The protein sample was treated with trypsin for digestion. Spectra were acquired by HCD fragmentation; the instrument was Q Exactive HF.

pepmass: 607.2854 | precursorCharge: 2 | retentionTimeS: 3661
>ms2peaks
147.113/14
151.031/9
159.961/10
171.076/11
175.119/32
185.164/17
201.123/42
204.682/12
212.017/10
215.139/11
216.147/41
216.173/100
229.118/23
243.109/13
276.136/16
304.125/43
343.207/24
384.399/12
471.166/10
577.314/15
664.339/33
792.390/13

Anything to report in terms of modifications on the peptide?
The answer is yes: cyclisation to pyroglutamate on the N-terminus.

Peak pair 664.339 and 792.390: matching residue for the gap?
The peaks are 128.051 apart, matching glutamine (Q) with residue mass 128.059.

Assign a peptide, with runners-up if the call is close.
  [Gln->pyro-Glu]-QYFQSSFPAR | 0.99

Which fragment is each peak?
175.119 -> y1, 343.207 -> y3, 577.314 -> y5, 664.339 -> y6, 792.390 -> y7

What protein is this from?
2-iminobutanoate/2-iminopropanoate deaminase (RIDA, Q3T114), residues 98 to 107.

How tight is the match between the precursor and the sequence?
Theoretical m/z = 607.2855, thus error = -0.1 ppm.

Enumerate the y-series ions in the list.
y1, y3, y5, y6 and y7.